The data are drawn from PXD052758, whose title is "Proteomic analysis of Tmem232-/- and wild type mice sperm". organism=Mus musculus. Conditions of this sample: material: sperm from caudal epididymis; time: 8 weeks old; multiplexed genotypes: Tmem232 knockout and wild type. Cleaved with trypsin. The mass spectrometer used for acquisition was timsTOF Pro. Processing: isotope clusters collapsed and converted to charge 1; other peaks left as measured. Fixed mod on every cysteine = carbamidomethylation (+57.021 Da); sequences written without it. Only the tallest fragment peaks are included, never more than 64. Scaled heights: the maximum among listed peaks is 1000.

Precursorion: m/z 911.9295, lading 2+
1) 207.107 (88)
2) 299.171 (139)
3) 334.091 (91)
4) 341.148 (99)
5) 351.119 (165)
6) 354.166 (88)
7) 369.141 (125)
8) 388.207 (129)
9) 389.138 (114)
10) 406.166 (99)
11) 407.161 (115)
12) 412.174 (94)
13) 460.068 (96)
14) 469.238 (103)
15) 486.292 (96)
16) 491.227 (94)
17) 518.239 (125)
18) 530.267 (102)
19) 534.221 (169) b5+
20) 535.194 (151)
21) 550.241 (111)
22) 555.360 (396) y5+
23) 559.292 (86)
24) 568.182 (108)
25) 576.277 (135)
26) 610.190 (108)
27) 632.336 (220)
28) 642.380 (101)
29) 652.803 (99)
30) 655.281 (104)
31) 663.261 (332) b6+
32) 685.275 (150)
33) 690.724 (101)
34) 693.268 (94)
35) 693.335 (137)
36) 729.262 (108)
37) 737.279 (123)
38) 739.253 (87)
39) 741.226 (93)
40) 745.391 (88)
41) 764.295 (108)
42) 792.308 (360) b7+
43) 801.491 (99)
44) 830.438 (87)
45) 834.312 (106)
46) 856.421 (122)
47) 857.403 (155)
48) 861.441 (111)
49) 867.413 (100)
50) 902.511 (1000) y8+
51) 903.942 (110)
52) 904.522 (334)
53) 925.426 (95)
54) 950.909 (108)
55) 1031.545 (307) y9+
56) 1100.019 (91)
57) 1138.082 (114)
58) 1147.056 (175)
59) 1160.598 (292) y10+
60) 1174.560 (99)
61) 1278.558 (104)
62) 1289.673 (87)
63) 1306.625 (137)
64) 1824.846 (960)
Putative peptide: GAFEEEEEPSYPILGR (90%)
Elemental formula: C81H119N19O29
Monoisotopic mass: 1821.8421 Da